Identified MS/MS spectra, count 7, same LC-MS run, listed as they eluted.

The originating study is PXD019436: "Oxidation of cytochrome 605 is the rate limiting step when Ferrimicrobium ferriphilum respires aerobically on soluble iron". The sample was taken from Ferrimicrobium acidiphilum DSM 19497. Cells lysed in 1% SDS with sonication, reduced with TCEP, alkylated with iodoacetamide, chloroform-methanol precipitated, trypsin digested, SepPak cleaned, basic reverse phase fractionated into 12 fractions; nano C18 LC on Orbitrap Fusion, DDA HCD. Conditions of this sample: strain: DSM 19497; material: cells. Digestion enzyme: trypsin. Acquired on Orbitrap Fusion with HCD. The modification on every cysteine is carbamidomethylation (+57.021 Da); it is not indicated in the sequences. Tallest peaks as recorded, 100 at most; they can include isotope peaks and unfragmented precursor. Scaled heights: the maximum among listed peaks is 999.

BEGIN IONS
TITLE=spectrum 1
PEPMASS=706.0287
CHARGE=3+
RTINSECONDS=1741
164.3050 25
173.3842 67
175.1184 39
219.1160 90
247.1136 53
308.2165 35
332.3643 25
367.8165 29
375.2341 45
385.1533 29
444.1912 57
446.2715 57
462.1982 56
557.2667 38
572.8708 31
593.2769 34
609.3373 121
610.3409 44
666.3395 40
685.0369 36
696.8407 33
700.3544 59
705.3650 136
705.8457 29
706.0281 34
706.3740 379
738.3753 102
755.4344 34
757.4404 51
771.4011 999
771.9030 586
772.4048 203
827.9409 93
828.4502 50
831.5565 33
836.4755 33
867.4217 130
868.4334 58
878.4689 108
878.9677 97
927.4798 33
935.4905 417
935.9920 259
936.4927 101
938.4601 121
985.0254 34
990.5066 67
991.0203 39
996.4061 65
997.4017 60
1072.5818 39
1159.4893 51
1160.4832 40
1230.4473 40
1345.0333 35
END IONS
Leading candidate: M[+15.9949]VNTIPIGETDDGREVVVR
Estimated confidence: fairly confident
Mods: oxidation on M1 | Precursor error: +0.6 ppm | Protein: DNA topoisomerase 1 (topA, A0A0D8FUM1)
Peak annotations:
ion	m/z
y1 +R	175.12
y12++	666.34
y14++ +PI	771.40
y15++ +I	827.94
y16++ +T	878.47
y17++ +N	935.49
y18++ +V	985.03
b2 +M[+15.9949]V	247.11
b4 +NT	462.20
b4-H2O	444.19
b5-H2O	557.27
a2	219.12
parent-NH3+++	700.35
parent+++	706.03
y14++ M+1	771.90
y14++ M+2	772.40
y16++ M+1	878.97
y17++ M+1	935.99
y17++ M+2	936.49
Probably mixed in: EGM[+15.9949]QLHGGMGYAEEYAISR, charge 3, m/z 705.65; its peaks: y3 375.23, y4 446.27, y5 609.34, y7 867.42, y8 938.46

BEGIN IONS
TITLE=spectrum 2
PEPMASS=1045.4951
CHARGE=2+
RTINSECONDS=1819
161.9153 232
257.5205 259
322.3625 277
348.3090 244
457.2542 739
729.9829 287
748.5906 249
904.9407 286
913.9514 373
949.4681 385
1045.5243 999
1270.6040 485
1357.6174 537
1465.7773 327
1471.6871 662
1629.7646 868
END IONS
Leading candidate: YTPVSANSSYATYDIPGGAR
Estimated confidence: fairly confident
Mods: none | Precursor error: +0.2 ppm | Protein: Cytoskeleton protein RodZ-like C-terminal domain-containing protein (FEAC_01420, A0A0D8FY56)
Peak annotations:
ion	m/z
y5	457.25
y9	949.47
y12 +SYA	1270.60
y13 +S	1357.62
y14 +N	1471.69
y16 +SA	1629.76
y18-NH3++	904.94

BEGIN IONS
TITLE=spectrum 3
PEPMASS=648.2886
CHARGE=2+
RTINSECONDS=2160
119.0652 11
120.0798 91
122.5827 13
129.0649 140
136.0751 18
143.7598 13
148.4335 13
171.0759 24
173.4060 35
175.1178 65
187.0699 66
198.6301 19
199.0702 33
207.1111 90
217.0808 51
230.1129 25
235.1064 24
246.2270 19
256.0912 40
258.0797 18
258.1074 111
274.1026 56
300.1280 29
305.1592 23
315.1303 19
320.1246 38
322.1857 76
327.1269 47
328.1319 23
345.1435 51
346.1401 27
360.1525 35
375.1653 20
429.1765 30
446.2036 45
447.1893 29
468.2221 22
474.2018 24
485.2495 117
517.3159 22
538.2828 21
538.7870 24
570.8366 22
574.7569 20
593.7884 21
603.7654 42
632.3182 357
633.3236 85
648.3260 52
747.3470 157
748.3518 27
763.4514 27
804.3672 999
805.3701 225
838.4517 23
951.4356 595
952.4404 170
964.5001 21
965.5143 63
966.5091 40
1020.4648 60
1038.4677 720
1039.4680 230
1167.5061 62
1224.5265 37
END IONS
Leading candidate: AGESFGDFYFR
Estimated confidence: confident
Mods: none | Precursor error: +0.6 ppm | Protein: assimilatory sulfite reductase (ferredoxin) (cysI, A0A0D8FR12)
Peak annotations:
ion	m/z
y1 +R	175.12
y2 +F	322.19
y3 +Y	485.25
y4 +F	632.32
y5 +D	747.35
y6 +G	804.37
y7 +F	951.44
y8 +S	1038.47
y9 +E	1167.51
y10 +G	1224.53
b2 +AG	129.06
b3 +E	258.11
b4 +S	345.14
y2-NH3	305.16
y3-NH3	468.22
y8-H2O	1020.46
y10-H2O++	603.77
b4-H2O	327.13
b5-H2O	474.20
a3	230.11
int GE	187.07
int ES-H2O	199.07
int SF-CO	207.11
int ES	217.08
int SF	235.11
int GES-H2O	256.09
int GES	274.10
int FGD	320.12
immonium F	120.08
immonium Y	136.08
b4-H2O M+1	328.13
y4 M+1	633.32
y5 M+1	748.35
y6 M+1	805.37
y7 M+1	952.44
y8 M+1	1039.47

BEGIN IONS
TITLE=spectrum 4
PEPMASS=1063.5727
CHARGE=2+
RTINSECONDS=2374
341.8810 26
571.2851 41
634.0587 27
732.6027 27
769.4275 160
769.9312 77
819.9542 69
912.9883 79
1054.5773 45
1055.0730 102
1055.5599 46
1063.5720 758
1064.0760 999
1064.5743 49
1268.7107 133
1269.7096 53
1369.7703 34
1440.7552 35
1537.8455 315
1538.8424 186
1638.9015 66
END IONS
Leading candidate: STIWTPATPLHYALATGGLR
Estimated confidence: fairly confident
Mods: none | Precursor error: -0.6 ppm | Protein: Ycf48-like protein (FEAC_23920, A0A0D8FUA9)
Peak annotations:
ion	m/z
y12	1268.71
y13 +T	1369.77
y15 +PA	1537.85
y15++	769.43
y16 +T	1638.90
y16++	819.95
y17++ +W	912.99
b5-H2O	571.29
parent-H2O++	1054.58
parent-NH3++	1055.07
parent++	1063.57
y15++ M+1	769.93
parent++ M+1	1064.08
parent++ M+2	1064.57
y12 M+1	1269.71
y15 M+1	1538.84

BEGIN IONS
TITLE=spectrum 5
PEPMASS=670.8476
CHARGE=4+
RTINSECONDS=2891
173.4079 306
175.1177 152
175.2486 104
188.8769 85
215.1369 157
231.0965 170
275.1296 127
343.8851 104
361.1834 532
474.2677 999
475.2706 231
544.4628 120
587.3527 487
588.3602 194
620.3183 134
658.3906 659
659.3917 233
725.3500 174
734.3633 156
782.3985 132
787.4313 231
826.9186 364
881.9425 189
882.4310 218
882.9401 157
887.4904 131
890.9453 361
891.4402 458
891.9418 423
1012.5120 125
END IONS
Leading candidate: TELEEESAQLHLSIAELEAILADR
Estimated confidence: fairly confident
Mods: none | Precursor error: +0.4 ppm | Protein: DNA topoisomerase (ATP-hydrolyzing) (gyrA, A0A0D8FTI6)
Peak annotations:
ion	m/z
y1 +R	175.12
y3 +AD	361.18
y4 +L	474.27
y5 +I	587.35
y6 +A	658.39
y7 +E	787.43
b2 +TE	231.10
b13++	734.36
b16++ +IAE	890.95
y16-H2O++	887.49
b13-H2O++	725.35
b16-H2O++	881.94
b16-NH3++	882.43
y4 M+1	475.27
y5 M+1	588.36
y6 M+1	659.39
b16-NH3++ M+1	882.94
b16++ M+1	891.44
b16++ M+2	891.94

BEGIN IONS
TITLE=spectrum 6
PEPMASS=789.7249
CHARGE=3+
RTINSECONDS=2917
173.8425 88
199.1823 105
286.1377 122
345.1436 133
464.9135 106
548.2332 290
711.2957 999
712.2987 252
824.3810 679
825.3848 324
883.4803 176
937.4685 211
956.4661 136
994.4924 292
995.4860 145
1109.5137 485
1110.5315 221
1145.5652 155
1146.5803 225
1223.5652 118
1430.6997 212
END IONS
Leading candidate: ILETPESLFDIDGLLYDEER
Estimated confidence: fairly confident
Mods: none | Precursor error: -0.0 ppm | Protein: Acyl-CoA dehydrogenase (mmgC4, A0A0D8FS98)
Peak annotations:
ion	m/z
y4	548.23
y5 +Y	711.30
y6 +L	824.38
y7 +L	937.47
y8 +G	994.49
y9 +D	1109.51
b8	883.48
b13	1430.70
a2	199.18
y5 M+1	712.30
y6 M+1	825.38

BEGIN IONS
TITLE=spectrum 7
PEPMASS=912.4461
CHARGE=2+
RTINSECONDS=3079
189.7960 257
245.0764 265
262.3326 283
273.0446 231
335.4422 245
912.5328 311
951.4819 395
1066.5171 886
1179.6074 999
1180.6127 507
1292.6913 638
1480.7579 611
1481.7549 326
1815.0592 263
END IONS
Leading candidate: DEVGMIIDSLDSNIFR
Estimated confidence: fairly confident
Mods: none | Precursor error: +0.3 ppm | Protein: Uncharacterized protein (FEAC_28590, A0A0D8FT40)
Peak annotations:
ion	m/z
y8	951.48
y9 +D	1066.52
y10 +I	1179.61
y11 +I	1292.69
y13 +GM	1480.76
b2 +DE	245.08
y10 M+1	1180.61
y13 M+1	1481.75